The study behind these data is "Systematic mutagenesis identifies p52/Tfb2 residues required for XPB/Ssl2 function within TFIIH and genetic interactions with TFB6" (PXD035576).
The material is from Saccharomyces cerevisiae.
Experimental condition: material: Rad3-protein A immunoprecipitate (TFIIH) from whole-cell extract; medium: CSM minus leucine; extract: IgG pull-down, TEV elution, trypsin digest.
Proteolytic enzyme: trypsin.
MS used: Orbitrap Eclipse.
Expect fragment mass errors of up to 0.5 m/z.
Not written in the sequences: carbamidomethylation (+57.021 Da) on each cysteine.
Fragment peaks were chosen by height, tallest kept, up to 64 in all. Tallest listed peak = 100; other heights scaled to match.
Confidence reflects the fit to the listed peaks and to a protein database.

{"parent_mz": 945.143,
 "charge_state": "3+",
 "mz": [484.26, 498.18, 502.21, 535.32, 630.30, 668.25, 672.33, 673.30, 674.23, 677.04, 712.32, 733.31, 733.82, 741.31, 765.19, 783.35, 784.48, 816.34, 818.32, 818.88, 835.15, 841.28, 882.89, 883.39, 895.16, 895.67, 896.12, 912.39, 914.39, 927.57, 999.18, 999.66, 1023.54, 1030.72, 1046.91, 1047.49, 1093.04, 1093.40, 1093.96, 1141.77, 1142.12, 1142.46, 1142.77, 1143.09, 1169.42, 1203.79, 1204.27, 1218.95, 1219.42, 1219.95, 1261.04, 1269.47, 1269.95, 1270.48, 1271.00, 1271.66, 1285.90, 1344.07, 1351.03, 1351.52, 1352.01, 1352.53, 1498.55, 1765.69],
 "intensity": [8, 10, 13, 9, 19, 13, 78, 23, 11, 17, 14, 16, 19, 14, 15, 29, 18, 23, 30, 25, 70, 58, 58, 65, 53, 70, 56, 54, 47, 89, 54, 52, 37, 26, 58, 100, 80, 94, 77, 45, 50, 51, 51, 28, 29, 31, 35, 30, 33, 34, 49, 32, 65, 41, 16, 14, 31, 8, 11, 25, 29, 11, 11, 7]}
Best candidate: FRAPEALFHPSVLGLESAGIDQTTYN (very likely, 90%)
Modified residues: none
Chemical formula: C128H193N33O40
Share of listed intensity explained: 23%
Bond coverage: 12 of 25
Source protein: Actin (ACT1, P60010)
Location: 255-280
Specificity: one end was not made by the enzyme
Order not fixed by the main ion series: R2-A6, L7-H9, P10-V12, G14-L15, S17-I20, D21-Q22
What each peak is:
y4+ 498.18
b9++ 535.32
b6+ 672.33
b6+ isotope 673.30
b12++ 677.04
b13++ 733.82
y6+ 741.31
b15++ 818.32
b16++ 883.39
y25+++ 896.12
b20++ 1047.49
b23++ 1219.42
b24++ 1269.95
y25++ 1344.07
b25++ 1351.03